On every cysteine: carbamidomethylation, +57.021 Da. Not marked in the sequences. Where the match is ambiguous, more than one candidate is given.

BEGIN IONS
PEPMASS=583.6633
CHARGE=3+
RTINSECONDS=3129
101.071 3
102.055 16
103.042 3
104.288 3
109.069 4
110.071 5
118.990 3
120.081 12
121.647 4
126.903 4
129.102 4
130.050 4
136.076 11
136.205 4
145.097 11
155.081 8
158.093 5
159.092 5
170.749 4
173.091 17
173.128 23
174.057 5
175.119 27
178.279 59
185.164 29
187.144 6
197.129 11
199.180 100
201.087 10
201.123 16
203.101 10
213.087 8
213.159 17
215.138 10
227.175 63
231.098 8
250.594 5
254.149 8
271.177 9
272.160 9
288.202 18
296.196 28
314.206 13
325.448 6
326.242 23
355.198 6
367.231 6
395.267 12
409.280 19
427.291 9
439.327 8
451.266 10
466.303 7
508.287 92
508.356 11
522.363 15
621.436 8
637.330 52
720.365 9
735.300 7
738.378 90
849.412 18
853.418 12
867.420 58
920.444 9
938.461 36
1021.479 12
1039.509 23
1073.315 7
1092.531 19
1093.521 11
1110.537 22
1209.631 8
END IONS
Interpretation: LLVITVATAETEGYLR (prob. 99%)
Formula: C79H133N19O25
Monoisotopic mass: 1747.9720 Da
Share of listed intensity explained: 80%
Bond coverage: 13 of 15
From protein: Multifunctional procollagen lysine hydroxylase and glycosyltransferase LH3 (PLOD3, O60568)
Taxon: Homo sapiens
Matched peaks: 175.119 is y1, 288.202 is y2, 451.266 is y3, 508.287 is y4, 637.330 is y5, 738.378 is y6, 867.420 is y7, 938.461 is y8, 1039.509 is y9, 1110.537 is y10, 227.175 is b2, 326.242 is b3, 439.327 is b4, 158.093 is y1-NH3, 271.177 is y2-NH3, 720.365 is y6-H2O, 849.412 is y7-H2O, 920.444 is y8-H2O, 1092.531 is y10-H2O, 1093.521 is y10-NH3, 522.363 is b5-H2O, 621.436 is b6-H2O, 199.180 is a2, 145.097 is AT-CO internal, 155.081 is AT-H2O internal, 173.091 is AT internal, 173.128 is TV-CO internal, 185.164 is LV-CO internal, 187.144 is IT-CO internal, 197.129 is IT-H2O internal, 201.087 is AE internal, 201.123 is TV internal, 203.101 is ET-CO internal, 213.087 is ET-H2O internal, 213.159 is LV internal, 215.138 is IT internal, 231.098 is ET internal, 254.149 is TVA-H2O internal, 272.160 is TVA internal, 296.196 is VIT-H2O internal, 314.206 is VIT internal, 427.291 is LVIT internal, 102.055 is E immonium, 136.076 is Y immonium

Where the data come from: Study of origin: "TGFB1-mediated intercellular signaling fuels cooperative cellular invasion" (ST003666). This sample is of Homo sapiens origin. Sample details: material: conditioned medium; strain: follower subpopulation. Digestion was done with trypsin. Peptides were fragmented with HCD and the spectra were recorded on Thermo Orbitrap Fusion Lumos Tribrid.